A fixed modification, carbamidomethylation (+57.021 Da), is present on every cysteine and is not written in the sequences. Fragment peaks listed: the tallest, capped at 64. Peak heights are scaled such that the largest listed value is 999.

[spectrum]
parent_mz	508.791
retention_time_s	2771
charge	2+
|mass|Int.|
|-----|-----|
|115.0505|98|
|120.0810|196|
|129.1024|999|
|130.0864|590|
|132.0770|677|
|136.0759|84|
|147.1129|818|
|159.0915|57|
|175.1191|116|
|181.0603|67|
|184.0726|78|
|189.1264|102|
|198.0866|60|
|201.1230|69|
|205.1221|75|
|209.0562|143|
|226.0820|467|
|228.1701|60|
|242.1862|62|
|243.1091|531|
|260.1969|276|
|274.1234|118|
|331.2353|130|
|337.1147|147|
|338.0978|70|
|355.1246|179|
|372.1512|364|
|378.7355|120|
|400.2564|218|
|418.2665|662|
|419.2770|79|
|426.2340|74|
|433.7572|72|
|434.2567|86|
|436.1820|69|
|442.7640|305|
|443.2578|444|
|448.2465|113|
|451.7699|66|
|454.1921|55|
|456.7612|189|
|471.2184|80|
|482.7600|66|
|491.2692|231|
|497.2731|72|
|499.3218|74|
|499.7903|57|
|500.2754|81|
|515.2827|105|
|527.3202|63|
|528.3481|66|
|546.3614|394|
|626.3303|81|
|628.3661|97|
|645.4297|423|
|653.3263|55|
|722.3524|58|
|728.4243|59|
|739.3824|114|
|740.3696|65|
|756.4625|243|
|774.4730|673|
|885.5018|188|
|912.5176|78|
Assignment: NQEVKSALK
Match confidence: 99%
Molecular formula: C43H77N13O15 | Theoretical neutral mass: 1015.5662 Da | Explained intensity: 68% | Cleavages seen: 8 of 8 | Precursor neutral mass: 1015.567 Da
Assignments:
y1: 147.1129
y2: 260.1969
y3: 331.2353
y4: 418.2665
y5: 546.3614
y6: 645.4297
y7: 774.4730
y8^2: 451.7699
b2: 243.1091
b3: 372.1512
b4: 471.2184
y1-18: 129.1024
y1-17: 130.0864
y2-18: 242.1862
y4-18: 400.2564
y4-17^2: 201.1230
y5-18: 528.3481
y7-18: 756.4625
y7-18^2: 378.7355
y8-17: 885.5018
y8-18^2: 442.7640
y8-17^2: 443.2578
b2-17: 226.0820
b3-17: 355.1246
b4-17: 454.1921
precursor-18^2: 499.7903
precursor-17^2: 500.2754
int VK: 228.1701

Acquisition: The sample: run type: standard. Precursors were fragmented using HCD. These are synthetic peptides, not a digest.